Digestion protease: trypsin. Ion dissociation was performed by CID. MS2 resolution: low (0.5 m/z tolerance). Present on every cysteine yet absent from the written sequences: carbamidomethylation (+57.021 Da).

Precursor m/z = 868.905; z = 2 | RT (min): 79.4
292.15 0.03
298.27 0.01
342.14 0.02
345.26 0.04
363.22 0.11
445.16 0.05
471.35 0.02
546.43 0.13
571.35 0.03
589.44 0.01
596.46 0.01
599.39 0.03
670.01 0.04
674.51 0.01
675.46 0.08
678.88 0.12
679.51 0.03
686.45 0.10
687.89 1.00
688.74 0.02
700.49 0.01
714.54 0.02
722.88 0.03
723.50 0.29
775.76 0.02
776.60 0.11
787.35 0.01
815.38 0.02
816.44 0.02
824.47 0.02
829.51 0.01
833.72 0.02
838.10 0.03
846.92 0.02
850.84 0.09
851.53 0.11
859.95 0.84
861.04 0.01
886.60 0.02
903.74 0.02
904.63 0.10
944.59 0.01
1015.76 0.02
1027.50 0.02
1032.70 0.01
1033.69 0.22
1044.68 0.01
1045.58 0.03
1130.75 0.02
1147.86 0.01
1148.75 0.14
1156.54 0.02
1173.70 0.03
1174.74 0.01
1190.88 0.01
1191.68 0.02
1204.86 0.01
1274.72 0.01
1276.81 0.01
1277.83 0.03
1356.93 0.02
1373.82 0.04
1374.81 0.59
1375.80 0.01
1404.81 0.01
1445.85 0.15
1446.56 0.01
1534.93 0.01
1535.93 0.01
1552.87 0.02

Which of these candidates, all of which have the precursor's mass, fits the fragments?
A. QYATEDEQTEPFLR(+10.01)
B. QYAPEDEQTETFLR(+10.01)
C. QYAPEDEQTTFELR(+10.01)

Option B, QYAPEDEQTETFLR(+10.01).

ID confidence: confident
Interpreted peaks: y4 at 546.43 | y5 at 675.46 | y6 at 776.60 | y7 at 904.63 | y8 at 1033.69 | y9 at 1148.75 | y10 at 1277.83 | y11 at 1374.81 | y11 2+ at 687.89 | y12 at 1445.85 | y12 2+ at 723.50 | b2 at 292.15 | b3 at 363.22 | b10 at 1191.68 | y11-H2O 2+ at 678.88 | y12-H2O 2+ at 714.54 | b3-H2O at 345.26 | b5-H2O at 571.35 | b6-H2O at 686.45 | b7-H2O at 815.38 | b7-NH3 at 816.44 | b9-NH3 at 1045.58 | b10-H2O at 1173.70 | parent-H2O 2+ at 859.95 | y11 13C at 1375.80